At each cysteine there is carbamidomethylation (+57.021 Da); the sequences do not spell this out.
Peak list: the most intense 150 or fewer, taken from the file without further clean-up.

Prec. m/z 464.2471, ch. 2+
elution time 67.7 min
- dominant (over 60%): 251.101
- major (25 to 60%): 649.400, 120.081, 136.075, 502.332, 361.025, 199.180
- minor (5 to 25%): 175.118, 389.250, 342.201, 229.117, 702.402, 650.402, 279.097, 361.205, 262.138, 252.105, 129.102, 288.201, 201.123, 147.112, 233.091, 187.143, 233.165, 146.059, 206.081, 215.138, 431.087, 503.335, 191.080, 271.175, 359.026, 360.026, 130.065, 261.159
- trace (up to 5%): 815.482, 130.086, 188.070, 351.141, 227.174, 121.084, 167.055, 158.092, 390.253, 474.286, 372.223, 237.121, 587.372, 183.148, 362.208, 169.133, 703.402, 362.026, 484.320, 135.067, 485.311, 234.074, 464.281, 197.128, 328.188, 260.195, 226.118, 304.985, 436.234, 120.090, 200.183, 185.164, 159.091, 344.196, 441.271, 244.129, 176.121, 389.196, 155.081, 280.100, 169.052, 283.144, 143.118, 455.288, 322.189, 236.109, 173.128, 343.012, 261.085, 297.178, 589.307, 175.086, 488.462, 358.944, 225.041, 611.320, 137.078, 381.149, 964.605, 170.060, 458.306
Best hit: DYFLTLR
Reliability: very strong
Precursor error: -7.0 ppm | Cleavages seen: 5 of 6 | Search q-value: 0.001 | From protein: Transmembrane protein 39B (Tmem39b, Q810L4) | Location: 237-243 | Taxon: Mus musculus | Precursor neutral mass: 926.480 Da | Order taken from the database: D1-Y2
Labelled peaks: {"175.118": "y1+", "288.201": "y2+", "389.250": "y3+", "502.332": "y4+", "649.400": "y5+", "279.097": "b2+", "158.092": "y1-NH3+", "271.175": "y2-NH3+", "372.223": "y3-NH3+", "484.320": "y4-H2O+", "485.311": "y4-NH3+", "261.085": "b2-H2O+", "251.101": "a2+", "187.143": "int. LT-CO", "197.128": "int. LT-H2O", "215.138": "int. LT", "233.165": "int. FL-CO", "261.159": "int. FL", "344.196": "int. FLT-H2O", "362.208": "int. FLT", "120.081": "immonium F", "136.075": "immonium Y", "121.084": "immonium F iso1", "137.078": "immonium Y iso1", "176.121": "y1+ iso1", "252.105": "a2+ iso1", "280.100": "b2+ iso1", "390.253": "y3+ iso1", "503.335": "y4+ iso1", "650.402": "y5+ iso1"}
Likely co-fragmented peptide: LLDLLVDK, 2+, precursor 464.79. Ions: y1+ 147.112, b2+ 227.174, y2+ 262.138, b3+ 342.201, y3+ 361.205, b4+ 455.288, y4+ 474.286, y5+ 587.372, y6+ 702.402, y7+ 815.482

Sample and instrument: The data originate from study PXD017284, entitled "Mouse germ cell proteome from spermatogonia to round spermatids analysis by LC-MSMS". Sample origin: Mus musculus. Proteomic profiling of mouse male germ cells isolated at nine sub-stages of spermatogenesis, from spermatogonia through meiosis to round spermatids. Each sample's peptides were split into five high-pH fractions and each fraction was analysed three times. Sample conditions: material: male germ cells; fraction: fraction 3. Digestion protease: trypsin. The spectra come from Q Exactive HF, and fragmentation was by HCD.